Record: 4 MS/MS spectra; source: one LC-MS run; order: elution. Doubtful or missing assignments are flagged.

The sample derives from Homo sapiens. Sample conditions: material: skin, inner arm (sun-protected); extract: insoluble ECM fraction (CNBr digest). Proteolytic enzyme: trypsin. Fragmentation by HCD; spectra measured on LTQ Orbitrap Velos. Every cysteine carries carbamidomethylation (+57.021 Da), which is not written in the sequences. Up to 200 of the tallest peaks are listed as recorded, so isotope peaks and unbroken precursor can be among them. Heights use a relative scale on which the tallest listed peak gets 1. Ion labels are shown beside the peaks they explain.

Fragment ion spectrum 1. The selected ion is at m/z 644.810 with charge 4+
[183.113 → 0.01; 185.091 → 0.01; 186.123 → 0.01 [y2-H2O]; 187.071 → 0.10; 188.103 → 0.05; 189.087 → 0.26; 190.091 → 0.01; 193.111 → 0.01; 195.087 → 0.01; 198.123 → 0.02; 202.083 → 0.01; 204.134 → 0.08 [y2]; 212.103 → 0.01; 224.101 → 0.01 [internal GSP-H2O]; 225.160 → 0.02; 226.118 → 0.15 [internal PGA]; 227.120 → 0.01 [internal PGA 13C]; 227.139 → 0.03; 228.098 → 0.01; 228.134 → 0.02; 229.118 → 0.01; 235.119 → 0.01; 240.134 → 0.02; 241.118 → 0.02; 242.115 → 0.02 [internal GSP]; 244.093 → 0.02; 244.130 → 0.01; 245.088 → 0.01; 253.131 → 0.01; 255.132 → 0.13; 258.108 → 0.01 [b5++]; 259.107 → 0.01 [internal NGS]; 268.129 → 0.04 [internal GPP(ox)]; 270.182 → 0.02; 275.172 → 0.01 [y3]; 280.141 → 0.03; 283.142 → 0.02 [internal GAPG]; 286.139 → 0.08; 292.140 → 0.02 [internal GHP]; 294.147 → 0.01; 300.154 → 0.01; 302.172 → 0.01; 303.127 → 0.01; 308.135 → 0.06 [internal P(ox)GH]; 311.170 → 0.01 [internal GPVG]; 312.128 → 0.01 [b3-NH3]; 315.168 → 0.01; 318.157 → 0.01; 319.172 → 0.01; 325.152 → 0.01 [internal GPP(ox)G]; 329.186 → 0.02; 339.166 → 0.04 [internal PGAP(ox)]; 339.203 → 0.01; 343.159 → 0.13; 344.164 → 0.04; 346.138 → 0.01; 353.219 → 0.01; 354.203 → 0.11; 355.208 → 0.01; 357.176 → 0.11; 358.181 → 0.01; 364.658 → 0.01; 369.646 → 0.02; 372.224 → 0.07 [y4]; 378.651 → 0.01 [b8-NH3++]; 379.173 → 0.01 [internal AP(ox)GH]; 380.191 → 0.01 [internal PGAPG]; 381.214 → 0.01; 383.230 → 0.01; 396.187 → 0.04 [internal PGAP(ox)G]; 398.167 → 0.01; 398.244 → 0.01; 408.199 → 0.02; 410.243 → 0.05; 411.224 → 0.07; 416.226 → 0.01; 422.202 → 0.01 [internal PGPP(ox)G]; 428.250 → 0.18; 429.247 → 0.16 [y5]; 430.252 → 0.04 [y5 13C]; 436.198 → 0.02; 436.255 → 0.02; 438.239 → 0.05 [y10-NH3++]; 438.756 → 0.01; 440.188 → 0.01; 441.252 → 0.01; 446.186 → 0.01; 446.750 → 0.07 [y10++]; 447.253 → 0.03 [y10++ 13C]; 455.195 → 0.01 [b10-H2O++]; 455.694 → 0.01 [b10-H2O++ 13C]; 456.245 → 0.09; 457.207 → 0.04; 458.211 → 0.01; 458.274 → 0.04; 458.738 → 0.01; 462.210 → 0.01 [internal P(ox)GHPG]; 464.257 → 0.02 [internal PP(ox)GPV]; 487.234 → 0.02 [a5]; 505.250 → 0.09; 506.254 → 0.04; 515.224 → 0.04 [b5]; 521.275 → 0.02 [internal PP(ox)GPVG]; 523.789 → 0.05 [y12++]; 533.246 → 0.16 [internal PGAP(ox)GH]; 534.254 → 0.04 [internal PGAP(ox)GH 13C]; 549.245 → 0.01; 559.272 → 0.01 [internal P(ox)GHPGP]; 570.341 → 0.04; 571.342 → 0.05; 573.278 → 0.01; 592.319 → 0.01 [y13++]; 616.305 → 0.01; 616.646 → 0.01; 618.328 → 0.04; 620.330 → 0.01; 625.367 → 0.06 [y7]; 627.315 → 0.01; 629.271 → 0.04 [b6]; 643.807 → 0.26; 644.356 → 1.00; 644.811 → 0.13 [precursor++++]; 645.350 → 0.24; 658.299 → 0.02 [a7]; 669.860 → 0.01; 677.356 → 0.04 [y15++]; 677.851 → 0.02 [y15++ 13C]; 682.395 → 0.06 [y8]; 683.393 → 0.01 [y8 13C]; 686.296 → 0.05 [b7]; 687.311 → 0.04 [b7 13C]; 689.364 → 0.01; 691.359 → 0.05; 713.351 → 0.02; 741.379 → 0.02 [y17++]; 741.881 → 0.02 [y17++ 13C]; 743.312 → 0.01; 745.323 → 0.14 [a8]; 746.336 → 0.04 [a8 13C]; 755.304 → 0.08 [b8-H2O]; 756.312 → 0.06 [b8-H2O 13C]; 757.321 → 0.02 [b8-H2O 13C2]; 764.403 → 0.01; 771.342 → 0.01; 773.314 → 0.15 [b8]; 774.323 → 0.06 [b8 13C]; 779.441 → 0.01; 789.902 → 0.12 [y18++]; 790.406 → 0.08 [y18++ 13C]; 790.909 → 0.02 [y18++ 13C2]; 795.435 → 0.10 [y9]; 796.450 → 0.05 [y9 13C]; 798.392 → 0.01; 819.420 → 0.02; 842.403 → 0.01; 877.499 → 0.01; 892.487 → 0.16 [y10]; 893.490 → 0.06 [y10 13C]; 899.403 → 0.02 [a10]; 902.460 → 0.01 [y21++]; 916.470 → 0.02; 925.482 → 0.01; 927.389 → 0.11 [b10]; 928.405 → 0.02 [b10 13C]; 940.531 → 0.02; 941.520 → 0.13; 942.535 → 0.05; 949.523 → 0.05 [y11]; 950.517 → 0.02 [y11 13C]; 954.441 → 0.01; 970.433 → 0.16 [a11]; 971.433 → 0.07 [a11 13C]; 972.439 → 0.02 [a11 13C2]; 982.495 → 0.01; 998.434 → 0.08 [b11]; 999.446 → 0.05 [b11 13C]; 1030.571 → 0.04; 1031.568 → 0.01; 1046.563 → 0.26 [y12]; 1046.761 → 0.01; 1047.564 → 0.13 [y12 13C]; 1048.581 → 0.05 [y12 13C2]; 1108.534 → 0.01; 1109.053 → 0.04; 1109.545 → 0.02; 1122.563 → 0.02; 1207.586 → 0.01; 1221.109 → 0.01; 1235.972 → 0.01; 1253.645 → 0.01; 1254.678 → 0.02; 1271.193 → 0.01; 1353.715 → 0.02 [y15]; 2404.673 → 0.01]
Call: GDRGENGSPGAPGAP(ox)GHPGPP(ox)GPVGPAGK
Confidence: 0.70

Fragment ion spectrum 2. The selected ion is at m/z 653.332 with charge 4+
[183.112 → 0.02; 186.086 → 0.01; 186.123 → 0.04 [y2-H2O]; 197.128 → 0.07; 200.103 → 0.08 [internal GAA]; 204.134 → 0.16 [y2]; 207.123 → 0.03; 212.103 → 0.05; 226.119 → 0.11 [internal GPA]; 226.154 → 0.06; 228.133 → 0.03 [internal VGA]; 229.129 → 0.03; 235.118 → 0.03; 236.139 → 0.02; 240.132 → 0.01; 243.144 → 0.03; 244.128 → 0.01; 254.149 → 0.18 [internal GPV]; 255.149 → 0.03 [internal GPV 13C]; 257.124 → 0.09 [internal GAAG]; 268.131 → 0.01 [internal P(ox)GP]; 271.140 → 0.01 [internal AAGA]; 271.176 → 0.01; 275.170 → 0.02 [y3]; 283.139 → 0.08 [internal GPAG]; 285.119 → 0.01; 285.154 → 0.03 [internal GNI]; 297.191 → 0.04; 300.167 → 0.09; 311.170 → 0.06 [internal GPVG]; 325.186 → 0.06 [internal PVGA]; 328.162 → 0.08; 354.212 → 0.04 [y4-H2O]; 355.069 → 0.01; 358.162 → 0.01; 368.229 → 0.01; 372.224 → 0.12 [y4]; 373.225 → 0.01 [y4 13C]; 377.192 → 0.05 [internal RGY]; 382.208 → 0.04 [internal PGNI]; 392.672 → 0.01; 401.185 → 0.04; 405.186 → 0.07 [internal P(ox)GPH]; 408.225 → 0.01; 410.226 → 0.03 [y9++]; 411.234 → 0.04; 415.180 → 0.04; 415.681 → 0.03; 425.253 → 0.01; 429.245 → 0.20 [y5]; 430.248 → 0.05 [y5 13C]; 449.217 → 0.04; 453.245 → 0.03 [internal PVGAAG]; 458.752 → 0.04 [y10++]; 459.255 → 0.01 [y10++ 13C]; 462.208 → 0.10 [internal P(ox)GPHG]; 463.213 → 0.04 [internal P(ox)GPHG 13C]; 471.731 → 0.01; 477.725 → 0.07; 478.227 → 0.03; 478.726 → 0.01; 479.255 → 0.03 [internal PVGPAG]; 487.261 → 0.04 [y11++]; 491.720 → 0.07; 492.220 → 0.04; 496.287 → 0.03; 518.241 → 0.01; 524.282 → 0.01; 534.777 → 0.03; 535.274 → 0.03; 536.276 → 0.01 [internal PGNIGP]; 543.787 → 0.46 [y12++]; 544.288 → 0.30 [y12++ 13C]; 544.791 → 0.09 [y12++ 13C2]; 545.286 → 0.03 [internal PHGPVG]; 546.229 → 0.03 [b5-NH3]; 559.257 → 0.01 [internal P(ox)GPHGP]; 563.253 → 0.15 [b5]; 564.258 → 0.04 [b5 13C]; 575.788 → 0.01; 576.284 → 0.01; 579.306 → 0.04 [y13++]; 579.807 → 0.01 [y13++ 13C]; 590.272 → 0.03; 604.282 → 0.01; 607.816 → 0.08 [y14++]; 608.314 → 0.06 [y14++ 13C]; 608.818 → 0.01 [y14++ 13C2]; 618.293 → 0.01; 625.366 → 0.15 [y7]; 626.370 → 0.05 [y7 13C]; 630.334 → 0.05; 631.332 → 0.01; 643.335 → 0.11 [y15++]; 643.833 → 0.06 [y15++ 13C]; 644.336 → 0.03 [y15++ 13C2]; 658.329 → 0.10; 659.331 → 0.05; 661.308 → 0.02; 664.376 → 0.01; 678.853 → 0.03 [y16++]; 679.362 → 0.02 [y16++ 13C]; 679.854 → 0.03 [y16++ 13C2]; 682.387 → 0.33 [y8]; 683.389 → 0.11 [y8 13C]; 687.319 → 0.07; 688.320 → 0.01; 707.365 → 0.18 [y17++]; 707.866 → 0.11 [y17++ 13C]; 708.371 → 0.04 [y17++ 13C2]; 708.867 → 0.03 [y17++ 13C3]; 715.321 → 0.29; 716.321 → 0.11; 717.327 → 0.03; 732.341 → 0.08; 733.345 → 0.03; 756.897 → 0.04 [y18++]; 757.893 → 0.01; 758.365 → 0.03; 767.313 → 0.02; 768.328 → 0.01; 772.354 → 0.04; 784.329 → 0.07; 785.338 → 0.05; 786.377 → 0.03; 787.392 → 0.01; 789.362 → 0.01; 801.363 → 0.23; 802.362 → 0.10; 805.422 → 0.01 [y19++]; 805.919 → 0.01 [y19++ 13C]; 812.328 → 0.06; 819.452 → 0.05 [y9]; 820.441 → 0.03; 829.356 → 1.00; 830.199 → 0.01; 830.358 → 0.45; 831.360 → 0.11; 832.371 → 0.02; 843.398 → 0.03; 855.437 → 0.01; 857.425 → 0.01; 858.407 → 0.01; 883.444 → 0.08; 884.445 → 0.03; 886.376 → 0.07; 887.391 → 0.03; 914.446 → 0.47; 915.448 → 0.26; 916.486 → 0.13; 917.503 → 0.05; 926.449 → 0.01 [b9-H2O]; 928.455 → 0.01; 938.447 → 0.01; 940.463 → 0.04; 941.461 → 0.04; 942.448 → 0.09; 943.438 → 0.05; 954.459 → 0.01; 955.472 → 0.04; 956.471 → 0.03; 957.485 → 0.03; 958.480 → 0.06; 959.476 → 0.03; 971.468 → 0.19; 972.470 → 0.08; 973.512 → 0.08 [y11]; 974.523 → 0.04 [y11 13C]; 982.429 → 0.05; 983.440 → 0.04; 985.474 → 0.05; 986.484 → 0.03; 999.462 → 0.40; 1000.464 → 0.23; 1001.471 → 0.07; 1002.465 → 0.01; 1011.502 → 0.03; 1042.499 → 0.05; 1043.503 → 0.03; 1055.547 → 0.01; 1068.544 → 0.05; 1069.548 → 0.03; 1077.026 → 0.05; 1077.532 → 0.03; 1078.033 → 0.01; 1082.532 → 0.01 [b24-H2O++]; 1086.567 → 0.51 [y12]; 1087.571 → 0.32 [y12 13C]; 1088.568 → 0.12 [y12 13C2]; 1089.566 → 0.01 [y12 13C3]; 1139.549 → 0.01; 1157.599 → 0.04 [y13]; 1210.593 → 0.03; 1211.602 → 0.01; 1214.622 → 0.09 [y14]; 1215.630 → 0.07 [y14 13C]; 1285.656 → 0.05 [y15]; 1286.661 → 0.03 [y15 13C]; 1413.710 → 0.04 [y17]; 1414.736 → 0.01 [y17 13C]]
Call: GERGYPGNIGPVGAAGAP(ox)GPHGPVGPAGK
Confidence: 0.90

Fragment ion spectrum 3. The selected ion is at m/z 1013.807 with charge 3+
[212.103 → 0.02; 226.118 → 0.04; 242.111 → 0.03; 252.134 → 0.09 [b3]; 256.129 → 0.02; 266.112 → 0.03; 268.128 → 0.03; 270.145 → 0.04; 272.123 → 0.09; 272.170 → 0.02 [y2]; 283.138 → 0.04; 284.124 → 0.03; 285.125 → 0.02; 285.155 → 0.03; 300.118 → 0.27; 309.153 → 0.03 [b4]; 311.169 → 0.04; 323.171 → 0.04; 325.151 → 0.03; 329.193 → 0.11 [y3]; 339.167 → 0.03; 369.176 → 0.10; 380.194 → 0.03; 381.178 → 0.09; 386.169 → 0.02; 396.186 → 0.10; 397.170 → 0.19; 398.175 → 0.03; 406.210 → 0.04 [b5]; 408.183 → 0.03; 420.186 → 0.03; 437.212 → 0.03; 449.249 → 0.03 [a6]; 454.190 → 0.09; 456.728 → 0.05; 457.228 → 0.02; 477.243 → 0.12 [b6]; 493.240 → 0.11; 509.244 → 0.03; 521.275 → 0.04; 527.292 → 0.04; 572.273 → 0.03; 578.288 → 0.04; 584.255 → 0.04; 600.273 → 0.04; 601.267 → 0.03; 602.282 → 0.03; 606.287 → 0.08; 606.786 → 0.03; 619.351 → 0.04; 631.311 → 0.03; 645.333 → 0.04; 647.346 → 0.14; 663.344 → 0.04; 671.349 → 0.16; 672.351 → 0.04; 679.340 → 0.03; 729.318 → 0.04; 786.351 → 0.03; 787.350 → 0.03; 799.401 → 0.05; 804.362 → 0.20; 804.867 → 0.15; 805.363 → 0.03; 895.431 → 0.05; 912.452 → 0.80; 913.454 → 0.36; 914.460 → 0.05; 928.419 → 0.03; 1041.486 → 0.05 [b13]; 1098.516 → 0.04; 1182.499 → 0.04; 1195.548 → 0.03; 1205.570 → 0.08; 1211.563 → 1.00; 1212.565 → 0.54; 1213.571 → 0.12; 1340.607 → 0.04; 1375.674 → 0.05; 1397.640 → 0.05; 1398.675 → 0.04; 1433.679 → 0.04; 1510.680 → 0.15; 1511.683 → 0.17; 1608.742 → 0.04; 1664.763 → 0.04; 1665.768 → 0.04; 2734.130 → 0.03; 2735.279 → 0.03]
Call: GPPGPAGAPGPQGFQGNPGEP(ox)GEP(ox)GVSGPMGPR
Confidence: 0.10
Alternatives: GPPGPAGAPGPQGFQGNP(ox)GEPGEP(ox)GVSGPMGPR, 0.05; GPPGPAGAPGPQGFQGNP(ox)GEP(ox)GEPGVSGPMGPR, 0.05

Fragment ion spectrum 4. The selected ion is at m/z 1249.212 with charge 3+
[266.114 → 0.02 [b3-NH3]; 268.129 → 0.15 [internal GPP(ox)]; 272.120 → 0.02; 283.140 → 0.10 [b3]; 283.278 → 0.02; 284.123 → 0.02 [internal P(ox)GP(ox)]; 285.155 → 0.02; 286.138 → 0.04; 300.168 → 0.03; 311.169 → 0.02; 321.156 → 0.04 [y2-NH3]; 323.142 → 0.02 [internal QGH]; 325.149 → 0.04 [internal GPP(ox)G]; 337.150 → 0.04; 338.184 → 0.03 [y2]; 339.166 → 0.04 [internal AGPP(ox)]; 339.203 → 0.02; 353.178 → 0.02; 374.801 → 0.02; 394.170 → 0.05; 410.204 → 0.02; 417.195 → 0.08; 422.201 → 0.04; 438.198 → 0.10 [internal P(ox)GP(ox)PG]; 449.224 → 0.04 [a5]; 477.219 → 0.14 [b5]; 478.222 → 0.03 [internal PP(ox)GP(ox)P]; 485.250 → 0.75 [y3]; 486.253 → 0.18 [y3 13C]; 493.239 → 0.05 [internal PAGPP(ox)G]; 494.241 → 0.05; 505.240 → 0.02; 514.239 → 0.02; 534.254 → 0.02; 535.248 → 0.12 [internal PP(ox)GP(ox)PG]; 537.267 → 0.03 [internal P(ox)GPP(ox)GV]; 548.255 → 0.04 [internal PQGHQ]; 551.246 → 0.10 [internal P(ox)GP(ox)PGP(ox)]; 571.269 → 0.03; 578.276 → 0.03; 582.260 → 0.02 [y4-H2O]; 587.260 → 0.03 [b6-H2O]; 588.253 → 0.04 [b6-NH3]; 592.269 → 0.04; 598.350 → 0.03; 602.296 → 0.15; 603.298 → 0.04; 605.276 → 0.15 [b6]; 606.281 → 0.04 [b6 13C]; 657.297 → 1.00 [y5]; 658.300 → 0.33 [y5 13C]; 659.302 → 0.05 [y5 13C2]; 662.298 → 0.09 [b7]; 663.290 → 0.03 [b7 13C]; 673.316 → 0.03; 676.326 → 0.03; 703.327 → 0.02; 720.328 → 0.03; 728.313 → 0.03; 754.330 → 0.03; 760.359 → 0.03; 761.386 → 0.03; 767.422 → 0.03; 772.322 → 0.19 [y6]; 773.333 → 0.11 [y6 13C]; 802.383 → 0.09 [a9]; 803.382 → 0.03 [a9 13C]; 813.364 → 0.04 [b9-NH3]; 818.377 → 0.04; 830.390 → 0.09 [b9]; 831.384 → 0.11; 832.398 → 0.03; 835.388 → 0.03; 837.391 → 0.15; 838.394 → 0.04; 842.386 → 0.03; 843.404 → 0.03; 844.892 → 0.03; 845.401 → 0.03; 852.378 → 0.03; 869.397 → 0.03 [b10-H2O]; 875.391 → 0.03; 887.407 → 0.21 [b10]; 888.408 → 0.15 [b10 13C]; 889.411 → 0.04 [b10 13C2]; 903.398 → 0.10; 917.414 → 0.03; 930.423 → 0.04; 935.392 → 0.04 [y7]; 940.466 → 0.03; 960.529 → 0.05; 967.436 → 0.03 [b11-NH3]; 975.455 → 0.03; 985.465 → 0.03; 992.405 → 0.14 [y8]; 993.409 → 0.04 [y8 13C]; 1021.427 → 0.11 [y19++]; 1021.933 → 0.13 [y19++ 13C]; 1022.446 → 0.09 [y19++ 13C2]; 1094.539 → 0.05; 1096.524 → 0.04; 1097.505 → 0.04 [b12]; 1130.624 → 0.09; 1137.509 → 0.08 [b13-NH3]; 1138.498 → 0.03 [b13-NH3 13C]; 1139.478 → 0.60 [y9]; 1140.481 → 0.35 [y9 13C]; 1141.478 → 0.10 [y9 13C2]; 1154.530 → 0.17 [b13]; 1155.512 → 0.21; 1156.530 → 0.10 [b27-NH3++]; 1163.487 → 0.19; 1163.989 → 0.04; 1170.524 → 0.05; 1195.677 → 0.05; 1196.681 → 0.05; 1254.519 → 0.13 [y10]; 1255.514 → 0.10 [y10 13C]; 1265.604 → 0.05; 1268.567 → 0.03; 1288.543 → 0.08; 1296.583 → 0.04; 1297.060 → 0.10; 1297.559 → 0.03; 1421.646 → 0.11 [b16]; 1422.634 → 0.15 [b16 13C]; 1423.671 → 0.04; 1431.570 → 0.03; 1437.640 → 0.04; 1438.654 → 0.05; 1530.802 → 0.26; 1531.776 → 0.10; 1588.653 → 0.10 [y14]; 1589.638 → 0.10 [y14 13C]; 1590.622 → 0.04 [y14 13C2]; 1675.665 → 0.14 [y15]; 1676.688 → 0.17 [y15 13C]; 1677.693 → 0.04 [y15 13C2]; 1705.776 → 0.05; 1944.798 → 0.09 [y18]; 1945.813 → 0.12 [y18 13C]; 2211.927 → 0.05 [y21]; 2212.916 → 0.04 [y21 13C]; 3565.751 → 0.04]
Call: GPQGHQGPAGPP(ox)GP(ox)PGP(ox)P(ox)GPP(ox)GVSGGGYDFGYDGDFYR
Confidence: 0.45
Alternatives: GPQGHQGPAGP(ox)PGPP(ox)GP(ox)P(ox)GPP(ox)GVSGGGYDFGYDGDFYR, 0.15; GPQGHQGPAGP(ox)PGP(ox)P(ox)GPP(ox)GPP(ox)GVSGGGYDFGYDGDFYR, 0.05